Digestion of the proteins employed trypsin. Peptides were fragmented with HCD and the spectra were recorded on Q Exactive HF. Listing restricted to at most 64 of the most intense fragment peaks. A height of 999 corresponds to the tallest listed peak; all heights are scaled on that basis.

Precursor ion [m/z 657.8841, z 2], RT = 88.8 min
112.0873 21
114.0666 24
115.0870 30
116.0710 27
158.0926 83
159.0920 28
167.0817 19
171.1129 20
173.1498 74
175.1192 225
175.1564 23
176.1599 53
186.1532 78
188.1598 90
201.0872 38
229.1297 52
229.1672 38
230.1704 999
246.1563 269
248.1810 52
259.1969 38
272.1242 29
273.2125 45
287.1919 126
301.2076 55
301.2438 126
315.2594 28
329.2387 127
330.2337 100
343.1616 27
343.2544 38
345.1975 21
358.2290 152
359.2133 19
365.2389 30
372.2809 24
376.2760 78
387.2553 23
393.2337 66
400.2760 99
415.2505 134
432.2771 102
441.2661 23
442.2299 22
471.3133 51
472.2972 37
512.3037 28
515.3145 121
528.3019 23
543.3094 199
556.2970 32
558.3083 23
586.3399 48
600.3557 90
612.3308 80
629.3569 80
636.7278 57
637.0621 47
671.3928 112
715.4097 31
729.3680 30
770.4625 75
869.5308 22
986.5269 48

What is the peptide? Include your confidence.
[TMT6plex]-VAAEAVVAEAR - near certain

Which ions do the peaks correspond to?
imm R-NH3 = 112.0873, y1-NH3 = 158.0926, y1 = 175.1192, y2-NH3 = 229.1297, whole tag = 230.1704, y2 = 246.1563, int(AAE) = 272.1242, a1 = 301.2438, b1 = 329.2387, int(AAEA) = 343.1616, a2 = 372.2809, b2 = 400.2760, b3 = 471.3133, b4 = 600.3557, b5 = 671.3928, y7 = 715.4097, b6 = 770.4625, b7 = 869.5308, y10 = 986.5269